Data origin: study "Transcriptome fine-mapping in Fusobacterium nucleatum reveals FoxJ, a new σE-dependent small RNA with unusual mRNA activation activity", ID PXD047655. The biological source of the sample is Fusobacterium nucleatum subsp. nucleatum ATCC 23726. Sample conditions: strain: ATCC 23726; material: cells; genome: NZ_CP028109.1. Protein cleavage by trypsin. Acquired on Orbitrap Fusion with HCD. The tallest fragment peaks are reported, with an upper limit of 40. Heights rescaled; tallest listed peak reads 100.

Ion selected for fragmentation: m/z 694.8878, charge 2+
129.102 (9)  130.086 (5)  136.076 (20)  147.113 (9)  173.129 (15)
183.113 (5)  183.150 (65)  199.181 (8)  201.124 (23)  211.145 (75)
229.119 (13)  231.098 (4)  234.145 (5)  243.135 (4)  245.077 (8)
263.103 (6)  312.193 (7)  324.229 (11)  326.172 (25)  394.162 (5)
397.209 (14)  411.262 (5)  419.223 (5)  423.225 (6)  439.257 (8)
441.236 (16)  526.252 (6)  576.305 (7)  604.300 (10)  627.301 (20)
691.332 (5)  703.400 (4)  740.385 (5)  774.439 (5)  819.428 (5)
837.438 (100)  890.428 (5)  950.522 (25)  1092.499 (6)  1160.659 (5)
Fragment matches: 147.11: y1, 234.15: y2, 397.21: y3, 526.25: y4, 627.30: y5, 740.39: y6, 837.44: y7, 419.22: y7^2+, 950.52: y8, 1160.66: y10, 229.12: b2, 326.17: b3, 439.26: b4, 129.10: y1-18, 130.09: y1-17, 819.43: y7-18, 201.12: a2, 411.26: a4, 183.15: int(PI-28), 211.15: int(PI), 231.10: int(TE), 312.19: int(PIT), 324.23: int(PII), 394.16: int(TEY), 441.24: int(PITE), 604.30: int(PITEY), 691.33: int(PITEYS), 136.08: Y immonium
Sequences that fit:
1. IDPIIPITEYSK: confident
Monoisotopic mass: 1387.7599 Da | Cleavages seen: 10 of 11 | From protein: DNA polymerase I (polA, D5RBN6) | Protein positions: 444-455